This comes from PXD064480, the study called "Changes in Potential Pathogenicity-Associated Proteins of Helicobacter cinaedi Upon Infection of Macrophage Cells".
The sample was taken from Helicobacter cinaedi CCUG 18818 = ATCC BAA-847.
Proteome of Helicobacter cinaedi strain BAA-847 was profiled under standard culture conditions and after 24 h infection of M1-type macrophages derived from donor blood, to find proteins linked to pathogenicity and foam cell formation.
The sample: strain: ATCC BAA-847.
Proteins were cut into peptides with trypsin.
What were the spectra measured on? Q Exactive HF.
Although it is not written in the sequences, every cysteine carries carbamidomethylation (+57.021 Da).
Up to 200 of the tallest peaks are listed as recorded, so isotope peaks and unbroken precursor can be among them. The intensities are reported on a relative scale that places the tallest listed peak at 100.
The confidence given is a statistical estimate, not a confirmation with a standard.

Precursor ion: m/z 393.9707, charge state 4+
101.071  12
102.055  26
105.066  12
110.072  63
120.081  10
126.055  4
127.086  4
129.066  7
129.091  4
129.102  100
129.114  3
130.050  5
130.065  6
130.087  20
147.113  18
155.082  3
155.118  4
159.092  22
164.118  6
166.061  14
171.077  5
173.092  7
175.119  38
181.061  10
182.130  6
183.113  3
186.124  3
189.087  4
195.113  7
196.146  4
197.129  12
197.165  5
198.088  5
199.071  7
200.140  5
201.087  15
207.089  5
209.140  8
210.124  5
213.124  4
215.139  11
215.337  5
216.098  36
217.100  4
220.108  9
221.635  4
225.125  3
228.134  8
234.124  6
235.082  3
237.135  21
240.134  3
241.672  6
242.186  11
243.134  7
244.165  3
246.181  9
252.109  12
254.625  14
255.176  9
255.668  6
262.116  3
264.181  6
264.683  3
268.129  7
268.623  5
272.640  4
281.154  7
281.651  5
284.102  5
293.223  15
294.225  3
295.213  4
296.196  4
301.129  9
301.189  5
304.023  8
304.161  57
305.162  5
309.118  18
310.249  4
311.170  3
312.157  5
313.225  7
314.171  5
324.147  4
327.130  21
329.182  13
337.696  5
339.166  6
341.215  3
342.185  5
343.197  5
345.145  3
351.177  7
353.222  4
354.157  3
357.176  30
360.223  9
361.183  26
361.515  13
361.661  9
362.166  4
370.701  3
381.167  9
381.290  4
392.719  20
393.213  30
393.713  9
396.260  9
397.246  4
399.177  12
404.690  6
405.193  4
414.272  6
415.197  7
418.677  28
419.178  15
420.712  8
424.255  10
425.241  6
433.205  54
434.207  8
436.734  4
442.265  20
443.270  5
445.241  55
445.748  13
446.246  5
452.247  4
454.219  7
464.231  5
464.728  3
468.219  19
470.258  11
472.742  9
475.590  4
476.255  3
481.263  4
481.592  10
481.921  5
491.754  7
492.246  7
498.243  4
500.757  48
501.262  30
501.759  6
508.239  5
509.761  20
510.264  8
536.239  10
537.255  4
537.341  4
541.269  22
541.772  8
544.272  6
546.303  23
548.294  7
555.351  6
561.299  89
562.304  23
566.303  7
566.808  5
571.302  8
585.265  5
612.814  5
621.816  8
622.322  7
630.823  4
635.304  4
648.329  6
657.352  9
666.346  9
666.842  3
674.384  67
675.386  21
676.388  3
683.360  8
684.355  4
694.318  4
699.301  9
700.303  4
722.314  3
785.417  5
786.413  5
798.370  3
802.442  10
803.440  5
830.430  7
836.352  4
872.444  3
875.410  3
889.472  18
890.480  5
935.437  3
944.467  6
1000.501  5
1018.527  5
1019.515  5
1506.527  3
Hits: {"LKAELESQIKEER": 0.99}
Formula: C67H117N19O24 | Share of listed intensity explained: 39% | Cleavages seen: 11 of 12 | Protein's organism: Helicobacter cinaedi
Peak identities: 101.071 -> immonium Q | 102.055 -> immonium E | 129.114 -> immonium R | 175.119 -> y1 | 213.124 -> b4-17^2+ | 221.635 -> b4^2+ | 242.186 -> b2 | 272.640 -> y4-17^2+ | 281.154 -> y4^2+ | 295.213 -> b3-18 | 296.196 -> b3-17 | 304.161 -> y2 | 305.162 -> y2 M+1 | 313.225 -> b3 | 314.171 -> internal AEL | 329.182 -> y5-17^2+ | 337.696 -> y5^2+ | 414.272 -> a4 | 415.197 -> y3-18 | 424.255 -> b4-18 | 425.241 -> b4-17 | 433.205 -> y3 | 434.207 -> y3 M+1 | 442.265 -> b4 | 443.270 -> b4 M+1 | 445.241 -> y7^2+ | 445.748 -> y7^2+ M+1 | 446.246 -> y7^2+ M+2 | 500.757 -> y8-18^2+ | 501.262 -> y8-18^2+ M+1 | 501.759 -> y8-18^2+ M+2 | 509.761 -> y8^2+ | 510.264 -> y8^2+ M+1 | 537.341 -> b5-18 | 544.272 -> y4-17 | 555.351 -> b5 | 561.299 -> y4 | 562.304 -> y4 M+1 | 566.303 -> y9^2+ | 566.808 -> y9^2+ M+1 | 621.816 -> y10-18^2+ | 622.322 -> y10-18^2+ M+1 | 630.823 -> y10^2+ | 657.352 -> y5-17 | 666.346 -> y11^2+ | 666.842 -> y11^2+ M+1 | 674.384 -> y5 | 675.386 -> y5 M+1 | 676.388 -> y5 M+2 | 785.417 -> y6-17 | 802.442 -> y6 | 803.440 -> y6 M+1 | 872.444 -> y7-17 | 889.472 -> y7 | 890.480 -> y7 M+1 | 1000.501 -> y8-18 | 1018.527 -> y8
Looks chimeric with: VHNFHWNVK, charge 3, m/z 394.20; its peaks: 147.113 -> y1 | 237.135 -> b2 | 246.181 -> y2 | 351.177 -> b3 | 360.223 -> y3 | 498.243 -> b4 | 546.303 -> y4 | 635.304 -> b5 | 683.360 -> y5 | 830.430 -> y6